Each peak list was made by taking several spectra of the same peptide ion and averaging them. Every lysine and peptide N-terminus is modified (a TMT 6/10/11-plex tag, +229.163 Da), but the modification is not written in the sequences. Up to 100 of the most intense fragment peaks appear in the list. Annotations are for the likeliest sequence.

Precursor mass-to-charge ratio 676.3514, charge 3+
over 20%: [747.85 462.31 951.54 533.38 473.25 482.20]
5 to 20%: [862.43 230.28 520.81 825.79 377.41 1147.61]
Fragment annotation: 462.31 = y3 +WTR; 533.38 = y4 +A; 951.54 = y8; 473.25 = b3 +GGE; 482.20 = b8²⁺; 1147.61 = b10 +IA; 747.85 = b13²⁺ +SIF
First choice: GGETSTNSIASIFAWTR
Probability correct: 0.90
Modifications: only the fixed ones
Formula: C86[13C]4H140N23[15N]O29
Theoretical neutral mass: 2026.0323 Da
Order taken from the database: G1-E3, T4-S8, S11-F13, W15-R17

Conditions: Organism of origin: Zea mays. The technique used to fragment the peptides was CID. Low-resolution MS/MS; allow 0.5 m/z on fragment masses.